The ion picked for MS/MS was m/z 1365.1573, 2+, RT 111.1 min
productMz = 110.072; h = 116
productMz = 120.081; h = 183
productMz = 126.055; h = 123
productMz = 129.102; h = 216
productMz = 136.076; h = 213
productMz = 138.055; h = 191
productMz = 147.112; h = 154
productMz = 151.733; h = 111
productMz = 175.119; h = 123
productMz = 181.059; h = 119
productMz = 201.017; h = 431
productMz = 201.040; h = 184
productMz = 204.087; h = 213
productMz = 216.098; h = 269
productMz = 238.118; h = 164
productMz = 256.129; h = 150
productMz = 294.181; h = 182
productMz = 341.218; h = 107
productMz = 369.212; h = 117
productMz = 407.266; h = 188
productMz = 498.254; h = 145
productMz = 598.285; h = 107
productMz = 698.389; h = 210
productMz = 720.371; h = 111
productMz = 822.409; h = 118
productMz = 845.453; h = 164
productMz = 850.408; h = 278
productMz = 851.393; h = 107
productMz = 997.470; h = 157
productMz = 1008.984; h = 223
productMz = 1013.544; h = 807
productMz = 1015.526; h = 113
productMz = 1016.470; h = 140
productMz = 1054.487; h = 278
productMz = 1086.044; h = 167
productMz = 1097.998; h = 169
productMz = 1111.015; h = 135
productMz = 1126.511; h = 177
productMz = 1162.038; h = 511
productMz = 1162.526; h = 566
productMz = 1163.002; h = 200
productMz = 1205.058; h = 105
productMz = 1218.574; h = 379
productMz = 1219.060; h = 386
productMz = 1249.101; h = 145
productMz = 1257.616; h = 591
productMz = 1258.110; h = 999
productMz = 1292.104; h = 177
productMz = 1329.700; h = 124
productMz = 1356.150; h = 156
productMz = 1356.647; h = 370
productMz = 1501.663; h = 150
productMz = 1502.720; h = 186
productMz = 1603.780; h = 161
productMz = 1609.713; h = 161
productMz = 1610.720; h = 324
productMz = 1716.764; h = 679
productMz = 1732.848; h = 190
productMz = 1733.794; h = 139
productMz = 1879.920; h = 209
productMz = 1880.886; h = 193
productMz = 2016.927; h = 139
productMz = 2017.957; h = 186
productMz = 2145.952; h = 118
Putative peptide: SQPSALEHFETSMRDPAFYQLFK, probability 99%
Modifications: none; Error: +1.7 ppm; Intensity explained: 65%; Bond coverage: 13 of 22; Neutral mass: 2728.300 Da; Order not shown by the fragments: S1-Q2, P3-E7, S12-D15, P16-A17
Peak assignments:
ion	m/z
y1	147.112
y2	294.181
y3	407.266
y5	698.389
y6	845.453
y8	1013.544
y12	1502.720
y13	1603.780
y14	1732.848
y15	1879.920
y16	2016.927
y16++	1008.984
y21++	1257.616
b2	216.098
b8	850.408
b9	997.470
b10	1126.511
b15	1716.764
b18++	1016.470
b19++	1097.998
b20++	1162.038
b21++	1218.574
b22++	1292.104
y1-H2O	129.102
y21-NH3++	1249.101
a8	822.409
precursor-H2O++	1356.150
precursor-NH3++	1356.647
PSA-H2O internal	238.118
PSA internal	256.129
PSAL internal	369.212
PSALE internal	498.254
PAFYQL internal	720.371
Imm-H	110.072
Imm-F	120.081
Imm-Y	136.076
y21++ iso1	1258.110

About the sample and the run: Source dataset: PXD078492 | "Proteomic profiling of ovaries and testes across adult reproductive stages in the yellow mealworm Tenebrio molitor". The sample is from Tenebrio molitor. The sample: material: ovary; time: 1 days post-eclosion. Digestion: trypsin. Instrument: Q Exactive HF; fragmentation: HCD.